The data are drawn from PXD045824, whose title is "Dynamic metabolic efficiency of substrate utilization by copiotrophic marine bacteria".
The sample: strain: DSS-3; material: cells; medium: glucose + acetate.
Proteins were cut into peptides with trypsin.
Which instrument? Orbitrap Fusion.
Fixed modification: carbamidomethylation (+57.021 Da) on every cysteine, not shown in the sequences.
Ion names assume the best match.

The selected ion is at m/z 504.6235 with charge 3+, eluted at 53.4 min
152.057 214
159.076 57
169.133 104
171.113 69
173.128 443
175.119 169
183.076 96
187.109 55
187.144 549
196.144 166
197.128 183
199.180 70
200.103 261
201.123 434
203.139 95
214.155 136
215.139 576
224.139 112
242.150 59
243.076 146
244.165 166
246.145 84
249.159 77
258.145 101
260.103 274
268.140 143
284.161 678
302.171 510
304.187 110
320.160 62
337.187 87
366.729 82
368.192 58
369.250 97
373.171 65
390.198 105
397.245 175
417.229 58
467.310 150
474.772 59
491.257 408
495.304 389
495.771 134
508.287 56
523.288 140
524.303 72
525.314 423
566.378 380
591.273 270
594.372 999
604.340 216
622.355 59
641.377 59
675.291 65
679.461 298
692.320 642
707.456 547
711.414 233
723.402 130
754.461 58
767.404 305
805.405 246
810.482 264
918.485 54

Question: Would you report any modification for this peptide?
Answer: The answer is no.

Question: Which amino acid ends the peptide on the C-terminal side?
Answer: K, lysine.

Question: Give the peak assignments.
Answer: y2-H2O = 258.145, b2-NH3 = 268.140, int. ITS-H2O = 284.161, int. ITS = 302.171, y3-NH3 = 373.171, y3 = 390.198, a4 = 467.310, b4 = 495.304, a5 = 566.378, y5 = 591.273, b5 = 594.372, y6-NH3 = 675.291, a6 = 679.461, y6 = 692.320, b6 = 707.456, y7 = 805.405, y8 = 918.485

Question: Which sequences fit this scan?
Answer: QRPIVIITSNNEK
Estimated confidence: confident, 98%

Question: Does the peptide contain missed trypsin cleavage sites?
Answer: It has none.